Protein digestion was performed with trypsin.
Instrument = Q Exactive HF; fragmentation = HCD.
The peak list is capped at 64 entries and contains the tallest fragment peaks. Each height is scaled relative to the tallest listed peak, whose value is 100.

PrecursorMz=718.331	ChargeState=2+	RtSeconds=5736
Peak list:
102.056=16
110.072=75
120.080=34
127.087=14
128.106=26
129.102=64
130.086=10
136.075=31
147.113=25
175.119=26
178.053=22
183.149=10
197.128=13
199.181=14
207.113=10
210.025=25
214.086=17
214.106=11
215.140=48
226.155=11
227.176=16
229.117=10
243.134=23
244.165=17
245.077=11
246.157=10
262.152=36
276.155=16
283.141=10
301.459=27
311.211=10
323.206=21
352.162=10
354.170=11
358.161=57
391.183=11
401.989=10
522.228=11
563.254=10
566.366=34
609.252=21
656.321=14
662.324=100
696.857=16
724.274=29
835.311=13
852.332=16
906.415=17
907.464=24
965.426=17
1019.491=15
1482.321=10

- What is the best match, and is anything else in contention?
  1) LEDLLQDSMDEK | 0.99

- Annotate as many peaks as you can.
  102.056 imm E, 129.102 y1-H2O+, 130.086 y1-NH3+, 147.113 y1+, 215.140 a2+, 243.134 b2+, 276.155 y2+, 358.161 b3+, 391.183 y3+, 522.228 y4+, 609.252 y5+, 724.274 y6+, 835.311 y7-NH3+, 852.332 y7+, 965.426 y8+

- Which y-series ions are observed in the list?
  y1, y2, y3, y4, y5, y6, y7 and y8.

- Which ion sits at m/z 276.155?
  m/z: 276.155 | Ion: y2+ | Description: the last 2 residues (EK), charge 1+

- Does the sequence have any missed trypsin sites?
  No missed cleavages.

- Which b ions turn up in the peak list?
  b2 and b3.